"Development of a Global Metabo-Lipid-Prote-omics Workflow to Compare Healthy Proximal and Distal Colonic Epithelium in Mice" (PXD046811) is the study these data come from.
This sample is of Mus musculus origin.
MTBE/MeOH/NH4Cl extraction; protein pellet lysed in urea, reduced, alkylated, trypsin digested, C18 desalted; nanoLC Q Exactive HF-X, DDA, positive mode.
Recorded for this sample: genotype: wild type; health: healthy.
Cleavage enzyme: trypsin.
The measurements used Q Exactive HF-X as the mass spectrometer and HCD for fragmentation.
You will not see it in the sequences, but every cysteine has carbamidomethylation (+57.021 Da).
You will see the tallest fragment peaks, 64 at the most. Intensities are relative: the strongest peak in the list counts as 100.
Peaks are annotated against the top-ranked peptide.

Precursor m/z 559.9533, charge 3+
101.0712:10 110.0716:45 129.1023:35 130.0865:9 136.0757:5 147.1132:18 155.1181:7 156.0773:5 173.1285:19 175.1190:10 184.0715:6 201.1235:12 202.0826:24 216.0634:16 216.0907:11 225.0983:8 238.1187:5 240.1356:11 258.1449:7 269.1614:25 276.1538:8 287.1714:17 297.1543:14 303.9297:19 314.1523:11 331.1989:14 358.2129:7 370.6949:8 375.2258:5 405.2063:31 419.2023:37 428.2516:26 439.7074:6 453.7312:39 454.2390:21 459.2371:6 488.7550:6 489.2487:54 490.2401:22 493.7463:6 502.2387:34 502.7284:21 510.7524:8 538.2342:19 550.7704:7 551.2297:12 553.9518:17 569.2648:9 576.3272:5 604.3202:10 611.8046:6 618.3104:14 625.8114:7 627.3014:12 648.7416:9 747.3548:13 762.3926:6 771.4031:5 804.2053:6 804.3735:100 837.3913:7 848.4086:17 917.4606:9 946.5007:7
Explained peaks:
mz,ion
147.1132,y1
331.1989,y3
428.2516,y4
493.7463,y9 2+
225.0983,b2
569.2648,b10 2+
625.8114,b11 2+
129.1023,y1-H2O
130.0865,y1-NH3
762.3926,y14-NH3 2+
553.9518,precursor-H2O 3+
110.0716,H immonium
Sequence: HSLEKPDSENIPPSK (90%)
Molecular formula: C72H116N20O26; Calculated mass: 1676.8370 Da; Matched intensity: 20%; Bonds covered: 6 of 14; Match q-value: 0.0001; Observed mass: 1676.838 Da; Order not fixed by the main ion series: H1-S2, L3-P6, D7-N10, P13-S14